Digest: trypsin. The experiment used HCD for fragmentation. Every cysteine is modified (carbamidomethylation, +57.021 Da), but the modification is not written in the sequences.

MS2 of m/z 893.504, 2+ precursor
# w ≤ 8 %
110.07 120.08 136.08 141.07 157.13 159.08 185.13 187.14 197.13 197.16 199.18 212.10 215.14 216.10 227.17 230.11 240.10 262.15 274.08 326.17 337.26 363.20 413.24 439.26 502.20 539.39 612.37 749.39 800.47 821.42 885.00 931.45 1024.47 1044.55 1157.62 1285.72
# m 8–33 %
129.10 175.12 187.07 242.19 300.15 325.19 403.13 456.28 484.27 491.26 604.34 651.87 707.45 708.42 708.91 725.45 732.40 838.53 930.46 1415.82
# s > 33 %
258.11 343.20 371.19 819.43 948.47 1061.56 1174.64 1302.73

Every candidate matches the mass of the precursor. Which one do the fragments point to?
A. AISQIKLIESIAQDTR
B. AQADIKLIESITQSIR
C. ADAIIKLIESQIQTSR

(C)
Matched b and y ions stand at 2 for A, 2 for B and 21 for C.

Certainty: almost certain
Assigned peaks:
  157.13 int AI-CO
  159.08 a2
  175.12 y1
  185.13 int AI
  187.07 b2
  199.18 int II-CO
  216.10 int SQ
  227.17 int II
  230.11 a3
  240.10 b3-H2O
  242.19 int IK
  258.11 b3
  262.15 y2
  300.15 int DAI
  343.20 a4
  363.20 y3
  371.19 b4
  413.24 int DAII
  456.28 a5
  484.27 b5
  491.26 y4
  604.34 y5
  612.37 b6
  651.87 y11++
  707.45 b7-H2O
  725.45 b7
  732.40 y6
  800.47 y14++
  819.43 y7
  838.53 b8
  885.00 p-NH3++
  930.46 y8-H2O
  931.45 y8-NH3
  948.47 y8
  1061.56 y9
  1157.62 y10-NH3
  1174.64 y10
  1302.73 y11
  1415.82 y12